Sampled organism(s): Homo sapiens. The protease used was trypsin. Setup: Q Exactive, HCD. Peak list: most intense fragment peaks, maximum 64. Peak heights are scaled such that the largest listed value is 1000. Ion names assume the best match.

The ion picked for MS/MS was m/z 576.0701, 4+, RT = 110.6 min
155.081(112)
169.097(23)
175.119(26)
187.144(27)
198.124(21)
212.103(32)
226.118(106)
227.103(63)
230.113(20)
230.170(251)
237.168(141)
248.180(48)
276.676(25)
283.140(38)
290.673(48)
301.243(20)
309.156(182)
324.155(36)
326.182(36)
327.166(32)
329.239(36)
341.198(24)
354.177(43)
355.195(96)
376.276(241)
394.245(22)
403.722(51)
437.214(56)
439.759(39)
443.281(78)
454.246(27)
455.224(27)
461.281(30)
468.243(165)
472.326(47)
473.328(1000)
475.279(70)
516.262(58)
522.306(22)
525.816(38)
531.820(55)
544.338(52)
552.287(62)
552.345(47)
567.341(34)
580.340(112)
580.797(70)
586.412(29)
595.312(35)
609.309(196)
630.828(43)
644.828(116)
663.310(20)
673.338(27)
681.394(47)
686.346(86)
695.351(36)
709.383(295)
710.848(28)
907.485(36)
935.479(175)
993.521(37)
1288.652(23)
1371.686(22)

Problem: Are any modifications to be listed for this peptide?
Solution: Yes. Modification(s): a TMT 6/10/11-plex tag on the N-terminus and a TMT 6/10/11-plex tag on K19.

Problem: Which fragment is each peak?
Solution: {"y1+ +K(+229.16)": 376.276, "y2+ +P": 473.328, "y2++": 237.168, "y3+ +L": 586.412, "b1+ +(+229.16)-V": 329.239, "b2+ +N": 443.281, "b3+ +H": 580.340, "b3++": 290.673, "b4+ +E": 709.383, "b4++": 355.195, "b5++ +P": 403.722, "b6+ +E": 935.479, "b6++": 468.243, "b8++ +PA": 552.287, "b9++ +G": 580.797, "b10++ +G": 609.309, "b11+ +A": 1288.652, "b11++": 644.828, "b12++ +T": 695.351, "b12-H2O+": 1371.686, "b12-H2O++": 686.346, "a1+": 301.243, "a3+": 552.345, "a6+": 907.485, "internal PG": 155.081, "internal PA": 169.097, "internal GAT-H2O": 212.103, "internal PAG": 226.118, "internal EP": 227.103, "internal GAT": 230.113, "internal PAGG": 283.140, "internal PEP": 324.155, "internal GATP": 327.166, "internal PAGGA": 354.177, "internal PAGGAT": 455.224, "tag ion": 230.170}

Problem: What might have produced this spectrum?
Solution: (+229.16)-VNHEPEPAGGATPGATLPK(+229.16) (99%)

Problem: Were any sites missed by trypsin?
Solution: Zero.

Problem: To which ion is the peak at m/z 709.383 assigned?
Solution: Peak m/z 709.383 -> b4+: the first 4 residues (VNHE), charge 1+.